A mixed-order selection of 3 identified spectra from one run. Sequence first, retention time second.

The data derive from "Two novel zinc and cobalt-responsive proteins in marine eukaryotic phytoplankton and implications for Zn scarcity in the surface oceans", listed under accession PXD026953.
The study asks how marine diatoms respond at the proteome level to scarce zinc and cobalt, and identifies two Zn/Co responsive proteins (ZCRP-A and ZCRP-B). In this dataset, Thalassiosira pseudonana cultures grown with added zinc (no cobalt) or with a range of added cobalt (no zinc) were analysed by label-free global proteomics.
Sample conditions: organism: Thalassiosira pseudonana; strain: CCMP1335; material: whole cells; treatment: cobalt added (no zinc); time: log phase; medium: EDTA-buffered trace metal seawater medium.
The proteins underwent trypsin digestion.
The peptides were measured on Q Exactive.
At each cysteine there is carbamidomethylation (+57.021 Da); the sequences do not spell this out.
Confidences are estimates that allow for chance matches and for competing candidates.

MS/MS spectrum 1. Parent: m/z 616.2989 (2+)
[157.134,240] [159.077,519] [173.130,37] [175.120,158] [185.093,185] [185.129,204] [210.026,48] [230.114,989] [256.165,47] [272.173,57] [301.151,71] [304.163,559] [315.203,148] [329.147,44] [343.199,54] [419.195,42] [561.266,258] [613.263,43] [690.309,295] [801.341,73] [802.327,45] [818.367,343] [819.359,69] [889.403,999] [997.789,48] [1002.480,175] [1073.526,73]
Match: SAAIAQEAADER
Estimated probability: 0.99
Not ruled out: n/a
Assignments: 889.403 [y8], 230.114 [b3], 304.163 [y2], 159.077 [b2], 818.367 [y7], 690.309 [y6], 561.266 [y5], 157.134 [AI-CO internal], 185.129 [AI internal], 1002.480 [y9], 175.120 [y1], 315.203 [a4], 801.341 [y7-NH3], 1073.526 [y10], 343.199 [b4], 256.165 [AAI internal], 329.147 [AQE internal], 419.195 [y3]
RT: 35.2 min

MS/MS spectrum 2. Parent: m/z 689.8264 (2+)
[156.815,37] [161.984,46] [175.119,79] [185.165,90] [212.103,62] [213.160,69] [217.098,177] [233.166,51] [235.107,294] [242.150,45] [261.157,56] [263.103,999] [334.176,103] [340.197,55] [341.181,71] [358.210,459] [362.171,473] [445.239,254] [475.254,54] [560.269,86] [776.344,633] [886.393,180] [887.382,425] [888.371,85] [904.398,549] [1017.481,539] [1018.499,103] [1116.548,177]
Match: FDVLQSEDSPNK
Estimated probability: 0.99
Not ruled out: n/a
Assignments: 263.103 [b2], 776.344 [y7], 904.398 [y8], 1017.481 [y9], 362.171 [b3], 358.210 [y3], 887.382 [y8-NH3], 235.107 [a2], 445.239 [y4], 886.393 [y8-H2O], 1116.548 [y10], 334.176 [a3], 185.165 [VL-CO internal], 560.269 [y5], 341.181 [y3-NH3], 213.160 [VL internal], 212.103 [PN internal], 261.157 [y2], 340.197 [y3-H2O], 475.254 [b4], 242.150 [LQ internal]
RT: 59.4 min

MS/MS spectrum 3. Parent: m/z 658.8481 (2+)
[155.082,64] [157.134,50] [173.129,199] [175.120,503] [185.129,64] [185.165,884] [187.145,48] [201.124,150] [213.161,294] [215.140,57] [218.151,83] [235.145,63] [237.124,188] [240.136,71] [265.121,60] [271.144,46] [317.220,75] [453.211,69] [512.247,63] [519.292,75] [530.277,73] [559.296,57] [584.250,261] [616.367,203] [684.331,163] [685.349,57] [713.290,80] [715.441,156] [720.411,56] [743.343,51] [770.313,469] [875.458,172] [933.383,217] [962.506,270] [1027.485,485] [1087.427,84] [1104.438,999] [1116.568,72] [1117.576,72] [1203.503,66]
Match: VTGPSCVAEVVAK
Estimated probability: 0.99
Not ruled out: n/a
Assignments: 962.506 [y9], 584.250 [b6-H2O], 616.367 [y6], 173.129 [a2], 875.458 [y8], 715.441 [y7], 201.124 [b2], 218.151 [y2], 317.220 [y3], 530.277 [y10 2+], 1117.576 [y11 isotope], 1116.568 [y11], 240.136 [b3-H2O]
RT: 59.6 min